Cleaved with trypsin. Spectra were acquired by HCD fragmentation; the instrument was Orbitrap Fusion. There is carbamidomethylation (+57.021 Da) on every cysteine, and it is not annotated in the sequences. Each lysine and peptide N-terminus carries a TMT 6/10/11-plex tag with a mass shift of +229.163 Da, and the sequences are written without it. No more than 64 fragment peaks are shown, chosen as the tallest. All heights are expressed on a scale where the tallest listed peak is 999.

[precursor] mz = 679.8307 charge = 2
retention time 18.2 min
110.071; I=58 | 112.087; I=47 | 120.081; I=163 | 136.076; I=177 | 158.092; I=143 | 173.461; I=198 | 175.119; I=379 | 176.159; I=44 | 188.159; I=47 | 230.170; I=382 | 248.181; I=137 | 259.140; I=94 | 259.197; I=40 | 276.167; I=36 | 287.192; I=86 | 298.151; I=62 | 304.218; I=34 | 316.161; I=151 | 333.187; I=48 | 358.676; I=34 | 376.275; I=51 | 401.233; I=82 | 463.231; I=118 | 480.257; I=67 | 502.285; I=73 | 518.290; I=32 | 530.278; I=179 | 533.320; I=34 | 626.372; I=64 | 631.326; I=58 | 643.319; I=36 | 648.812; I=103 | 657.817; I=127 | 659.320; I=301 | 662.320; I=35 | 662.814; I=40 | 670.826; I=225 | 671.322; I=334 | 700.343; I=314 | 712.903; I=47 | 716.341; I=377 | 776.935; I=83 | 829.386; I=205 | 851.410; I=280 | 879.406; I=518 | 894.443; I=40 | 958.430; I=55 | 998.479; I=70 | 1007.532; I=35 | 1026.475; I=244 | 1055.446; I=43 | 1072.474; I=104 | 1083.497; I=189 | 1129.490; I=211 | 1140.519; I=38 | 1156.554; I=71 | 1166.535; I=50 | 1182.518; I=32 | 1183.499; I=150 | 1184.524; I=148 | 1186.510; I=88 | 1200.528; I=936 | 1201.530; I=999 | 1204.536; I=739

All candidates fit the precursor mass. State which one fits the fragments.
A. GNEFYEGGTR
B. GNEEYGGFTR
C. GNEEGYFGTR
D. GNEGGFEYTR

The answer is GNEEGYFGTR, option C. b and y ions that find a matching peak: 12 for A, 14 for B, 17 for C and 10 for D.

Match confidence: secure, 99%
Fragment assignments:
  112.087 imm R-NH3
  120.081 imm F
  136.076 imm Y
  158.092 y(1)-NH3
  175.119 y(1)
  230.170 whole tag
  259.140 y(2)-NH3
  259.197 a(1)
  276.167 y(2)
  287.192 b(1)
  316.161 y(3)-NH3
  333.187 y(3)
  401.233 b(2)
  463.231 y(4)-NH3
  480.257 y(4)
  502.285 a(3)
  530.278 b(3)
  631.326 a(4)
  643.319 y(5)
  659.320 b(4)
  670.826 prec-H2O++
  671.322 prec-NH3++
  700.343 y(6)
  716.341 b(5)
  829.386 y(7)
  851.410 a(6)
  879.406 b(6)
  958.430 y(8)
  998.479 a(7)
  1026.475 b(7)
  1055.446 y(9)-NH3
  1072.474 y(9)
  1083.497 b(8)
  1166.535 b(9)-H2O